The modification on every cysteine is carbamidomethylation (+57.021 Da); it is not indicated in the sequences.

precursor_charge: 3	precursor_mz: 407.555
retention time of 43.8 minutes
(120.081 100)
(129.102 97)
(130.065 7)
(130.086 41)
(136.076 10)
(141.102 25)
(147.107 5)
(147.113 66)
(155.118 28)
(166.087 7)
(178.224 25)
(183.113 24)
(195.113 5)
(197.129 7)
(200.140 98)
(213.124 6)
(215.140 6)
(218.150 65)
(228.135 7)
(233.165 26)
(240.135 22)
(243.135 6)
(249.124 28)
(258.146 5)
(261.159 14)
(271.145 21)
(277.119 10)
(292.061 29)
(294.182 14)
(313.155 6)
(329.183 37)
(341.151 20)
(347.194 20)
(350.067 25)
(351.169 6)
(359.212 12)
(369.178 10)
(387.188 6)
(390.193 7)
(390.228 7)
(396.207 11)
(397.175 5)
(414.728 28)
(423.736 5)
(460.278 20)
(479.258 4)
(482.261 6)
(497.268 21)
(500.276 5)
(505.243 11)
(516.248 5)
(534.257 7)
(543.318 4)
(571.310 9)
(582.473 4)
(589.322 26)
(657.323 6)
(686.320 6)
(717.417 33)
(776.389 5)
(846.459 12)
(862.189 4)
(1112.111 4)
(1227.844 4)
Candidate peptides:
#1 NIFEKEIEAK | firm, 99%
Modifications: none
Share of listed intensity explained: 70%
Bonds covered: 8 of 9
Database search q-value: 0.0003
Species: Plasmodium berghei
Measured neutral mass: 1219.643 Da
Order taken from the database: N1-I2
Peak assignments: 147.11 (y1); 218.15 (y2); 347.19 (y3); 460.28 (y4); 589.32 (y5); 717.42 (y6); 359.21 (y6 2+); 846.46 (y7); 423.74 (y7 2+); 497.27 (y8 2+); 228.14 (b2); 129.10 (y1-H2O); 130.09 (y1-NH3); 329.18 (y3-H2O); 571.31 (y5-H2O); 414.73 (y7-H2O 2+); 200.14 (a2); 215.14 (int(EI-CO)); 233.17 (int(IF-CO)); 240.14 (int(EK-H2O)); 243.14 (int(EI)); 249.12 (int(FE-CO)); 258.15 (int(EK)); 261.16 (int(IF)); 277.12 (int(FE)); 369.18 (int(EKE-H2O)); 387.19 (int(EKE)); 500.28 (int(EKEI)); 534.26 (int(FEKE)); 120.08 (immonium F)

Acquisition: Derived from Plasmodium berghei ANKA. The study examines how the cGMP-dependent protein kinase PKG controls calcium signals in malaria parasites through its partner protein ICM1. Phosphoproteomic analysis in Plasmodium berghei gametocytes maps a densely phosphorylated ICM1 region whose phosphorylation depends on PKG activity. The sample: strain: ANKA. The peptides result from digestion with trypsin. Spectra from Orbitrap Fusion Lumos.